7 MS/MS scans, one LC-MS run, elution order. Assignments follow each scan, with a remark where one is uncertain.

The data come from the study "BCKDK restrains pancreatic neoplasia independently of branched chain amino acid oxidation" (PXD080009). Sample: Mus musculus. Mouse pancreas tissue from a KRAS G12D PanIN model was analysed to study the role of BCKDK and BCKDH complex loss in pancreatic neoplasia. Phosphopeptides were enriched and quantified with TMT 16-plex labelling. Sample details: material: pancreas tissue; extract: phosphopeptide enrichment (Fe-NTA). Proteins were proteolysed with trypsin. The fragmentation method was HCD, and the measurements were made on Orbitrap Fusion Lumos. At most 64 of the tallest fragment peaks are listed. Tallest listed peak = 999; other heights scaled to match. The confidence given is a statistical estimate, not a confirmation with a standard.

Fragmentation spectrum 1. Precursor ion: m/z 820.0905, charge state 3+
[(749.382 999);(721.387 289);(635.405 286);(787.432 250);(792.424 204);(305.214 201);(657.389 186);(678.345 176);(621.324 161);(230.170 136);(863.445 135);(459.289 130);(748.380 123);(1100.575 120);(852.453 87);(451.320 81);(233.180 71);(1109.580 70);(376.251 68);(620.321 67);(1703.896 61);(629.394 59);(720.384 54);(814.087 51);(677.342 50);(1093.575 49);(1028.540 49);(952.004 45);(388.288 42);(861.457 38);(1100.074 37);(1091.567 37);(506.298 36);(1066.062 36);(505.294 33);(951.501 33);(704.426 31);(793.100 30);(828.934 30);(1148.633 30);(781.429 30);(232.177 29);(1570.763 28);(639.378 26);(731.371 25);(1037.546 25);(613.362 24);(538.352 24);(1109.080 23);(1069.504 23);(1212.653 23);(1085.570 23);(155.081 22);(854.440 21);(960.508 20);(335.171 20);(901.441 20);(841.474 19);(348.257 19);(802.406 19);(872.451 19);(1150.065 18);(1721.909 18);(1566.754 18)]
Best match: [+304.2071]-PGPTPSGTNVGSSGRS[+79.9663]PSK[+304.2071]
Reliability: 0.90
Annotation: 305.214: intact tag; 451.320: y1; 459.289: b2; 538.352: y2; 629.394: a4; 635.405: y3; 639.378: b4-H2O; 657.389: b4; 704.426: y4-H3PO4; 787.432: p-H3PO4^3; 802.406: y4; 814.087: p-H2O^3; 828.934: b15^2; 841.474: b6; 852.453: y15-H3PO4^2; 863.445: b16-H3PO4^2; 901.441: y15^2; 951.501: y17-H3PO4^2; 952.004: y17-H3PO4^2 iso1; 1148.633: y9-H3PO4; 1212.653: b10; 1703.896: y15-H3PO4

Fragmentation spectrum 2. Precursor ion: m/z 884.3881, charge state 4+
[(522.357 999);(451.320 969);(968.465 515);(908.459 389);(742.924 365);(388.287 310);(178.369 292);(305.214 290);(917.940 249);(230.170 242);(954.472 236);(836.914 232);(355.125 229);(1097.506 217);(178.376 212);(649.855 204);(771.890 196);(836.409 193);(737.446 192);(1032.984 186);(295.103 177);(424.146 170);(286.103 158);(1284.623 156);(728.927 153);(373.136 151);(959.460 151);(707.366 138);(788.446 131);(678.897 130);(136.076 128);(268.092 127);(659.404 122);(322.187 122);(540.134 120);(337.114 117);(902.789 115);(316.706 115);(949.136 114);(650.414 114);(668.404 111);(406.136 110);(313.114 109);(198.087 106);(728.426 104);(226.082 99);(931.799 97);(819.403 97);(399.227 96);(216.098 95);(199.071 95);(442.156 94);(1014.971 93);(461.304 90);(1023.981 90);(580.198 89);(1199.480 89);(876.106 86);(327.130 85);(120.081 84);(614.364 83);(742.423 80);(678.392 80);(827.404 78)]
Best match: [+42.0106]-SS[+79.9663]SSSSS[+79.9663]PK[+304.2071]EETYEEDREFESQAK[+304.2071]
Reliability: 0.25
Could also be: [+42.0106]-SSS[+79.9663]SSSS[+79.9663]PK[+304.2071]EETYEEDREFESQAK[+304.2071] (confidence 0.15); [+42.0106]-SS[+79.9663]SSS[+79.9663]SSPK[+304.2071]EETYEEDREFESQAK[+304.2071] (confidence 0.15); [+42.0106]-SSS[+79.9663]SS[+79.9663]SSPK[+304.2071]EETYEEDREFESQAK[+304.2071] (confidence 0.05)
Positional isomers that this scan does not fully resolve.
Annotation under the best match: 120.081: imm(F); 136.076: imm(Y); 198.087: internal SQ-H2O; 199.071: b2-H3PO4; 216.098: internal SQ; 286.103: b3-H3PO4; 305.214: intact tag; 373.136: b4-H3PO4; 451.320: y1; 522.357: y2; 540.134: b5-H2O; 649.855: y8^2; 650.414: y3; 659.404: internal PK[+304.2071]E; 707.366: y9^2; 737.446: y4; 771.890: y10^2; 788.446: internal PK[+304.2071]EE; 827.404: y11-H2O^2; 836.409: y11^2; 836.914: y11^2 iso1; 876.106: y16^3; 908.459: y17^3; 917.940: y12^2; 959.460: y13-H2O^2; 968.465: y13^2; 1023.981: y14-H2O^2; 1032.984: y14^2; 1097.506: y15^2

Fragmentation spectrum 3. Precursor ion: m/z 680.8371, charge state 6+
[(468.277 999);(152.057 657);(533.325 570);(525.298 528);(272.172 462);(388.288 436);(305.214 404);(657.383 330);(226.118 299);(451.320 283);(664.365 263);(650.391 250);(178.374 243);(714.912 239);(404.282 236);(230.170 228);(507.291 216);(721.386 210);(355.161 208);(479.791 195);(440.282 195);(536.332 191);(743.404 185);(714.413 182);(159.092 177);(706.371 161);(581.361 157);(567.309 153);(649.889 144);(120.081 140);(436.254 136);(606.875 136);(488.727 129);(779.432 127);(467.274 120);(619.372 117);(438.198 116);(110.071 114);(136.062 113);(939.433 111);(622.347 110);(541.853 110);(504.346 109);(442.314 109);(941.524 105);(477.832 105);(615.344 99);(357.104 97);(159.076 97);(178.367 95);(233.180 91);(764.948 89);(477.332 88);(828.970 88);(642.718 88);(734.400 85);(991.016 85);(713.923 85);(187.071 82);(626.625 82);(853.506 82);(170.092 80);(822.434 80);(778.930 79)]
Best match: [+304.2071]-VEMGTSSQNDVDM[+15.9949]SWIPQETLNQINK[+304.2071]AS[+79.9663]PR
Reliability: 0.90
Annotation: 159.092: imm(W); 272.172: y2; 305.214: intact tag; 355.161: internal PQE; 404.282: b1; 479.791: y6-H3PO4^2; 533.325: b2; 536.332: y7-H3PO4^2; 657.383: y9-H3PO4^2; 664.365: b3; 706.371: y9^2; 713.923: y10-H3PO4^2; 721.386: b4; 822.434: b5; 828.970: y12-H3PO4^2; 941.524: y14-H3PO4^2

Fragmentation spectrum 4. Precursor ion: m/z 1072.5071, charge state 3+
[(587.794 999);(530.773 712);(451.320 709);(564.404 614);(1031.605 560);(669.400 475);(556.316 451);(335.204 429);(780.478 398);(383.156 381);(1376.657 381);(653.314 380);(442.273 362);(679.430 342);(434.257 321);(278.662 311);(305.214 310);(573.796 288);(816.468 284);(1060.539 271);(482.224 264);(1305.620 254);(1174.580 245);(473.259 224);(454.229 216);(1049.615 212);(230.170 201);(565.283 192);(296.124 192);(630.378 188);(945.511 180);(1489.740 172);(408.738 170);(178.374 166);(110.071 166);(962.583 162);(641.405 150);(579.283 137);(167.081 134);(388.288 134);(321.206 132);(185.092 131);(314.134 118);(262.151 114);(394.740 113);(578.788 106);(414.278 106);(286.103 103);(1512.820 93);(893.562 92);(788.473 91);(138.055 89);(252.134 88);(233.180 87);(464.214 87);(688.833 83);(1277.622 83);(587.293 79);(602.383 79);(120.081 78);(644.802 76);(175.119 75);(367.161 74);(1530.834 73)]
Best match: [+304.2071]-HNLFEDNMALPSES[+79.9663]VSS[+79.9663]LTDLK[+304.2071]
Reliability: 0.45
Could also be: [+304.2071]-HNLFEDNMALPS[+79.9663]ESVSS[+79.9663]LTDLK[+304.2071] (confidence 0.40)
Positional isomers that this scan does not fully resolve.
Annotation under the best match: 110.071: imm(H); 120.081: imm(F); 167.081: internal PS-H2O; 185.092: internal PS; 278.662: b2^2; 296.124: internal PSE-H2O; 305.214: intact tag; 314.134: internal PSE; 335.204: b3^2; 408.738: b4^2; 414.278: a1; 442.273: b1; 451.320: y1; 473.259: b5^2; 530.773: b6^2; 556.316: b2; 564.404: y2; 578.788: b7-H2O^2; 579.283: b7-NH3^2; 587.794: b7^2; 641.405: a3; 644.802: b8-NH3^2; 653.314: b8^2; 669.400: b3; 679.430: y3; 688.833: b9^2; 780.478: y4; 788.473: a4; 816.468: b4; 893.562: y5; 945.511: b5; 962.583: y6-H3PO4; 1049.615: y7-H3PO4; 1060.539: b6; 1174.580: b7; 1277.622: a8; 1305.620: b8; 1376.657: b9; 1489.740: b10

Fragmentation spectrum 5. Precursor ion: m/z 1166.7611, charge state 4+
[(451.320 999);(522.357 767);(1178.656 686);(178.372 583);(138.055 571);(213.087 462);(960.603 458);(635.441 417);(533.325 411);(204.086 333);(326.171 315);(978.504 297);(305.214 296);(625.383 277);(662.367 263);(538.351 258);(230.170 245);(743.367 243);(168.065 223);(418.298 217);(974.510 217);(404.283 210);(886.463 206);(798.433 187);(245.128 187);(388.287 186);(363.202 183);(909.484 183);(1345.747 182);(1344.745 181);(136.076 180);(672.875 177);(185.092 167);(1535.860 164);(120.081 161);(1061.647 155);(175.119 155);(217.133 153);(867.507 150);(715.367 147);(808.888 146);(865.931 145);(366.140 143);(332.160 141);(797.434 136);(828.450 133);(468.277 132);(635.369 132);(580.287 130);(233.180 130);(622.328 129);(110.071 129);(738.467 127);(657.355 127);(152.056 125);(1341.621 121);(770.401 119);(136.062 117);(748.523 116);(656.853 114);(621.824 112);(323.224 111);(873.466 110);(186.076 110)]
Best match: [+304.2071]-IDEPNTPYHNMIGDDEDAYS[+79.9663]DS[+79.9663]EGNEVMTPDILAK[+304.2071]
Reliability: 0.40
Could also be: [+304.2071]-IDEPNTPYHNMIGDDEDAY[+79.9663]S[+79.9663]DSEGNEVMTPDILAK[+304.2071] (confidence 0.15); [+304.2071]-IDEPNTPYHNMIGDDEDAY[+79.9663]SDS[+79.9663]EGNEVMTPDILAK[+304.2071] (confidence 0.10); [+304.2071]-IDEPNTPYHNMIGDDEDAYS[+79.9663]DSEGNEVMT[+79.9663]PDILAK[+304.2071] (confidence 0.10)
Positional isomers that this scan does not fully resolve.
Annotation under the best match: 110.071: imm(H); 136.076: imm(Y); 305.214: intact tag; 326.171: internal PDI; 418.298: b1; 451.320: y1; 522.357: y2; 533.325: b2; 635.441: y3; 662.367: b3; 743.367: b10^2; 748.523: y4; 808.888: b11^2; 873.466: b5; 960.603: y6; 974.510: b6; 1061.647: y7

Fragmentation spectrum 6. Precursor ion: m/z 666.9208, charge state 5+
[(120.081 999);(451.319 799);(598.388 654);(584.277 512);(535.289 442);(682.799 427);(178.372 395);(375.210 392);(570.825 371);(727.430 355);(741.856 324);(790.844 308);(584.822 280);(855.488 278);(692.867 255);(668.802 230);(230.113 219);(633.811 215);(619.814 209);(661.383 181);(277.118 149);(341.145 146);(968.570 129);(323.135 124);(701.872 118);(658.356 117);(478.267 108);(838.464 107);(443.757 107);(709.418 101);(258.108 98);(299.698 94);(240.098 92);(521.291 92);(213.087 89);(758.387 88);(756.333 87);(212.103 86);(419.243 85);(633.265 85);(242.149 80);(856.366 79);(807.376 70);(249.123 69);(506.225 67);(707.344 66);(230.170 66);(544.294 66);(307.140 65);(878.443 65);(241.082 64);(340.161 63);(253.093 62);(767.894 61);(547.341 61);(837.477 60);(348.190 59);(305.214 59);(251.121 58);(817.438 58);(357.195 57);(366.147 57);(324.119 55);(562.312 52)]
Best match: [+304.2071]-RIEGGS[+79.9663]S[+79.9663]NVFSMFEQTQIQEFK[+304.2071]
Reliability: 0.90
Annotation: 120.081: imm(F); 212.103: internal QT-H2O; 230.113: internal QT; 240.098: internal EQ-H2O; 242.149: internal QI; 249.123: internal FE-CO; 258.108: internal EQ; 277.118: internal FE; 299.698: y2^2; 305.214: intact tag; 366.147: internal FSM; 419.243: y4-H2O^2; 443.757: b6-H3PO4^2; 451.319: y1; 506.225: internal FEQT; 584.277: b8-H3PO4^2; 598.388: y2; 633.265: b8^2; 633.811: b9-H3PO4^2; 682.799: b9^2; 707.344: b10-H3PO4^2; 709.418: y3-H2O; 727.430: y3; 756.333: b10^2; 790.844: b11-H2O^2; 837.477: y4-H2O; 838.464: y4-NH3; 855.488: y4; 856.366: b12-H2O^2; 968.570: y5

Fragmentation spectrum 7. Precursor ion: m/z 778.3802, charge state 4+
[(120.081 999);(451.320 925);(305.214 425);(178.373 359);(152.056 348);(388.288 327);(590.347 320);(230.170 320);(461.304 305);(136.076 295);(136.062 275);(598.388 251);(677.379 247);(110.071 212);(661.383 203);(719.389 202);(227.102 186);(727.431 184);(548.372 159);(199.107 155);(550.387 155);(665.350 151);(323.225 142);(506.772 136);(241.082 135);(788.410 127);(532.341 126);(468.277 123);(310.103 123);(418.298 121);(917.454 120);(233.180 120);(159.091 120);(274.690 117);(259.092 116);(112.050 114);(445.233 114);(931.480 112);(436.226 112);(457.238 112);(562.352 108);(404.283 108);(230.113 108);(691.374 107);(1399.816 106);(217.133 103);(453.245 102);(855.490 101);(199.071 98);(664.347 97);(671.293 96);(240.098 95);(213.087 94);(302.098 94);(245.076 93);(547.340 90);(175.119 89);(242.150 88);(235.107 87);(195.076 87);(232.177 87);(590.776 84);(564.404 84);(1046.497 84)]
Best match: [+304.2071]-IEGGSS[+79.9663]NVFSM[+15.9949]FEQTQIQEFK[+304.2071]
Reliability: 0.40
Could also be: [+304.2071]-IEGGS[+79.9663]SNVFSM[+15.9949]FEQTQIQEFK[+304.2071] (confidence 0.35); [+304.2071]-IEGGSSNVFS[+79.9663]M[+15.9949]FEQTQIQEFK[+304.2071] (confidence 0.05)
Positional isomers that this scan does not fully resolve.
Annotation under the best match: 120.081: imm(F); 305.214: intact tag; 418.298: b1; 451.320: y1; 547.340: b2; 598.388: y2; 661.383: b4; 727.431: y3; 855.490: y4; 931.480: b7-H3PO4